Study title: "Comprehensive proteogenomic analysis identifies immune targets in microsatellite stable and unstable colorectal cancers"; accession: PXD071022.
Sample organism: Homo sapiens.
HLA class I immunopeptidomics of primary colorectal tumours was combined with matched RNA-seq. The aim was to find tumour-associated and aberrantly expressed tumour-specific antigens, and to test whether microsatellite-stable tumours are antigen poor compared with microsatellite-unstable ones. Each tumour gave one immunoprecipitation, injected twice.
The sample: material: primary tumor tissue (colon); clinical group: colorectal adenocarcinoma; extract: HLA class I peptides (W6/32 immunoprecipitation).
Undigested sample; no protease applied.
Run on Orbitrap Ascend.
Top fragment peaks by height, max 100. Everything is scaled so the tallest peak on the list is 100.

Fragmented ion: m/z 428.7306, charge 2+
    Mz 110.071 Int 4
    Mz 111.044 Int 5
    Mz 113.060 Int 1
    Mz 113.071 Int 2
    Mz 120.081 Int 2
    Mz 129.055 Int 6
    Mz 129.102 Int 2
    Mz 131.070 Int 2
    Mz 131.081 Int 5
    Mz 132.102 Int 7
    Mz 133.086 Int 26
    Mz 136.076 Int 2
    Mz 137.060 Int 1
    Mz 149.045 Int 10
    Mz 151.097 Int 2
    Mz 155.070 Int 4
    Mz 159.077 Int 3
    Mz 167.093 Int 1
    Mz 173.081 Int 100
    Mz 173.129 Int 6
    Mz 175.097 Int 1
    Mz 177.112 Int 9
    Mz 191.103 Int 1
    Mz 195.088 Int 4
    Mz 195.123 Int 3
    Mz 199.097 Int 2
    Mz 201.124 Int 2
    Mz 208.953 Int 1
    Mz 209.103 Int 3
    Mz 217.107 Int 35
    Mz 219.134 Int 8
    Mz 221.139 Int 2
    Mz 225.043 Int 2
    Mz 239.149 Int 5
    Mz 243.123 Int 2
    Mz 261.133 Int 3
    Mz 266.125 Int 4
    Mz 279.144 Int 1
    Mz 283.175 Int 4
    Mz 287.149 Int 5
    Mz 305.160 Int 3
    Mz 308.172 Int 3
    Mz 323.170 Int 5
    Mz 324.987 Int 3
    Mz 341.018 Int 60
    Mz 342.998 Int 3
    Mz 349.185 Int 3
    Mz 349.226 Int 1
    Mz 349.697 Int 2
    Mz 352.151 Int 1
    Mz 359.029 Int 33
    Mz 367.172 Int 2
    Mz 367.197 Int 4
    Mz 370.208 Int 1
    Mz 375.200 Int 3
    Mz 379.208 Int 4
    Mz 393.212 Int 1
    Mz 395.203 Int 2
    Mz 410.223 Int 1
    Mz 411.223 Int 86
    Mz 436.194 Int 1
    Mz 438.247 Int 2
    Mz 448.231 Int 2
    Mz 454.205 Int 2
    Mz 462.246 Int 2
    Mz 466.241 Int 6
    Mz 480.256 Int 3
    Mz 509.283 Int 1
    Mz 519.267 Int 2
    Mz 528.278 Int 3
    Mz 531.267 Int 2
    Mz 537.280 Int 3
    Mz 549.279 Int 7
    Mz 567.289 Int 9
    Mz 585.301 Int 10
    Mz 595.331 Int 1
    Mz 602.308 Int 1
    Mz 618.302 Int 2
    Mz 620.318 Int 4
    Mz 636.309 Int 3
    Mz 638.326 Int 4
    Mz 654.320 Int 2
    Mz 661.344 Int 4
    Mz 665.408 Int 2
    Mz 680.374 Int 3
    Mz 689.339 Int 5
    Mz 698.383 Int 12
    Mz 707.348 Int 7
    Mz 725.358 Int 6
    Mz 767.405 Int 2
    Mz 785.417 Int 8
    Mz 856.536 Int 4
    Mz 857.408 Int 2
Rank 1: ASIGHATSL
P(correct): 99%
Modified residues: none; Molecular formula: C36H61N11O13; Calculated monoisotopic mass: 855.4450 Da; Error: +1.9 ppm; Matched intensity: 18%; Backbone bonds with an ion: 8 of 8; Species: Homo sapiens; Order not shown by the fragments: none
Peaks accounted for: 132.102: y(1), 219.134: y(2), 528.278: y(5), 585.301: y(6), 698.383: y(7), 349.697: y(7)++, 785.417: y(8), 393.212: y(8)++, 159.077: b(2), 466.241: b(5), 537.280: b(6), 638.326: b(7), 725.358: b(8), 201.124: y(2)-H2O, 567.289: y(6)-H2O, 680.374: y(7)-H2O, 767.405: y(8)-H2O, 448.231: b(5)-H2O, 519.267: b(6)-H2O, 620.318: b(7)-H2O, 707.348: b(8)-H2O, 131.081: a(2), 438.247: a(5), 509.283: a(6), 110.071: H immonium